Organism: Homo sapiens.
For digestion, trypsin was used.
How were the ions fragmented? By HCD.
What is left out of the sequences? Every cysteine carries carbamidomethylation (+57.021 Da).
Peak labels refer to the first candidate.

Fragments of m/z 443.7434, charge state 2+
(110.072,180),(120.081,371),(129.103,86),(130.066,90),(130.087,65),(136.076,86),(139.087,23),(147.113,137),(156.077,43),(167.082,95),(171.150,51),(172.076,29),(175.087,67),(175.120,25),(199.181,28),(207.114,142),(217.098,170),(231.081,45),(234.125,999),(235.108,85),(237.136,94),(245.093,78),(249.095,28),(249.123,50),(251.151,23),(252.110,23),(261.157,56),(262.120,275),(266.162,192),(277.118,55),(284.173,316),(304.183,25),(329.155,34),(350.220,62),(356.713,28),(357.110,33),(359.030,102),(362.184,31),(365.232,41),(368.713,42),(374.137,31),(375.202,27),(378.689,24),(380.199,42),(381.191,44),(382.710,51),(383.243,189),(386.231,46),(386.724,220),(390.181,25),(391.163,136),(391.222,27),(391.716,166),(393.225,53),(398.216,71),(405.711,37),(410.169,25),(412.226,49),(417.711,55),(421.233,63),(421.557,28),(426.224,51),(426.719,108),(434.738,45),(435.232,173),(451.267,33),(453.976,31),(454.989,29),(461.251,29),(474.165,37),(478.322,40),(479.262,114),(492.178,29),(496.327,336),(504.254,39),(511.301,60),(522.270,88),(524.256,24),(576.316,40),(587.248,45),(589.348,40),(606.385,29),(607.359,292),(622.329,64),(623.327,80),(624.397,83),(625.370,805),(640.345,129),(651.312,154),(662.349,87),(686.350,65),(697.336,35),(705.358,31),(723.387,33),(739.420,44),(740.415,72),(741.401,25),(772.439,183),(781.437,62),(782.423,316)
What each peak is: 147.113 is y1, 284.173 is y2, 383.243 is y3, 496.327 is y4, 625.370 is y5, 772.439 is y6, 386.724 is y6^2+, 262.120 is b2, 391.163 is b3, 129.103 is y1-H2O, 130.087 is y1-NH3, 266.162 is y2-H2O, 365.232 is y3-H2O, 245.093 is b2-NH3, 374.137 is b3-NH3, 234.125 is a2, 434.738 is precursor-H2O^2+, 435.232 is precursor-NH3^2+, 237.136 is internal VH, 249.123 is internal FQ[Deamidated]-CO, 277.118 is internal FQ[Deamidated], 350.220 is internal IVH, 479.262 is internal Q[Deamidated]IVH, 110.072 is imm H, 120.081 is imm F
ID: NFQ[Deamidated]IVHK, probability 0.99
Modifications: deamidation on Q3; Molecular formula: C41H63N11O11; Precursor mass error: +1.6 ppm; Bonds covered: 6 of 6; Protein match: Tubby-related protein 3 (TULP3, O75386); Protein positions: 390-396; Stretches of unproven order: none